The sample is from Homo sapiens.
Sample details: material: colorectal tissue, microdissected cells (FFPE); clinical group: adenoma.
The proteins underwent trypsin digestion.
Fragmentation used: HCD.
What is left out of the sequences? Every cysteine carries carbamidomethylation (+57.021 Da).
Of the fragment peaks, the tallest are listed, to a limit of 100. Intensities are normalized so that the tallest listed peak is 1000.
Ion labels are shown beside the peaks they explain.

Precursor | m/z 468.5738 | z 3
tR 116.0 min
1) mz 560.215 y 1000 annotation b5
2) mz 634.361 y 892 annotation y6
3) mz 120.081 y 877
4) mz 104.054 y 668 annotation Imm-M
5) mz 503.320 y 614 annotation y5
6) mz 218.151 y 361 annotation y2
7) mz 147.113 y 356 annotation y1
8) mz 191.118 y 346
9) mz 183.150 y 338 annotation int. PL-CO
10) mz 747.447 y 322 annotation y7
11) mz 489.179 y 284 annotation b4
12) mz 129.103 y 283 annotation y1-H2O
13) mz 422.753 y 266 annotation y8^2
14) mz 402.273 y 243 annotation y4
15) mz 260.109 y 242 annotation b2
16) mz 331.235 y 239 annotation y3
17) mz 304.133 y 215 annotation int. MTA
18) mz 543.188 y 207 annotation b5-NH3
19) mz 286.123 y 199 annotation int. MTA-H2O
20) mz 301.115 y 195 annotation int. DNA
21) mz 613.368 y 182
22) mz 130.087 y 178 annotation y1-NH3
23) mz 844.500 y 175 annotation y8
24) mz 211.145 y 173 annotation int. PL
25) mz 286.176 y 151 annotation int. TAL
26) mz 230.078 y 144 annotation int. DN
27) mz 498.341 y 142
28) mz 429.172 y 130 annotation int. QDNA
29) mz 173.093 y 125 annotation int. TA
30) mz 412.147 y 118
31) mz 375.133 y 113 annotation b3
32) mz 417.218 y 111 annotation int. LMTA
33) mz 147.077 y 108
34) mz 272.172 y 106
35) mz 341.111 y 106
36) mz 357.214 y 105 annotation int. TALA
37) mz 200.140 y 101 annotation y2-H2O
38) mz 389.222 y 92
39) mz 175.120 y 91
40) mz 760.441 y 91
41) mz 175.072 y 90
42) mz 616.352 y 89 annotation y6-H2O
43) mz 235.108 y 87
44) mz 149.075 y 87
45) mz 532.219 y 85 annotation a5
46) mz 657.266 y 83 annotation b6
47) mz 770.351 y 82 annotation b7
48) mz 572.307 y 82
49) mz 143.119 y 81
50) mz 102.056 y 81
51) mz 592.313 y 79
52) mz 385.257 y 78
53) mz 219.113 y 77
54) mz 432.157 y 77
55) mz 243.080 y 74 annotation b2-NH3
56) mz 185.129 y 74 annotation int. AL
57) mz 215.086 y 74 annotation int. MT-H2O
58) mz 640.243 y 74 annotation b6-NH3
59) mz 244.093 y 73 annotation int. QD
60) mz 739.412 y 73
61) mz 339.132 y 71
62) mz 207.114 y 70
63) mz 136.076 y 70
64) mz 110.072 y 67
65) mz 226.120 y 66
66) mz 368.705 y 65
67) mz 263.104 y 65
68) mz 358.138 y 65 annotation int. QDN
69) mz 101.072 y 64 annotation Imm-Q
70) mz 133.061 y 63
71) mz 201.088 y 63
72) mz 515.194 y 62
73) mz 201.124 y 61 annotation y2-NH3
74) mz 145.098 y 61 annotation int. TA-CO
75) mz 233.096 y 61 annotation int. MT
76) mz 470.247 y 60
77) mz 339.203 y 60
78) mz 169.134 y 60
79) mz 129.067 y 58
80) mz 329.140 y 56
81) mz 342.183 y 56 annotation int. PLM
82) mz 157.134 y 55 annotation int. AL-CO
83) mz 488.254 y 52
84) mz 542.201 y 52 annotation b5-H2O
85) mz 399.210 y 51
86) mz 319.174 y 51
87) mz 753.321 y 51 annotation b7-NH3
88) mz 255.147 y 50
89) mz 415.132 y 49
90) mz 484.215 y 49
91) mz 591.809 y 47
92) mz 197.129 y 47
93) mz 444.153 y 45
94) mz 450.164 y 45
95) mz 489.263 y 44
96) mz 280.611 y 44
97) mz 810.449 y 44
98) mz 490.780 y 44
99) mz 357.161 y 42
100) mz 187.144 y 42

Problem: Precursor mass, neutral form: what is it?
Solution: 1402.700 Da, which is the difference m/z − 1.00728 multiplied by 3.

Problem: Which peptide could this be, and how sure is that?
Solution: MQDNAPLMTALAK
Certainty: very strong

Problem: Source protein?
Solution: Signal recognition particle receptor subunit alpha (SRPRA, P08240), residues 525 to 537.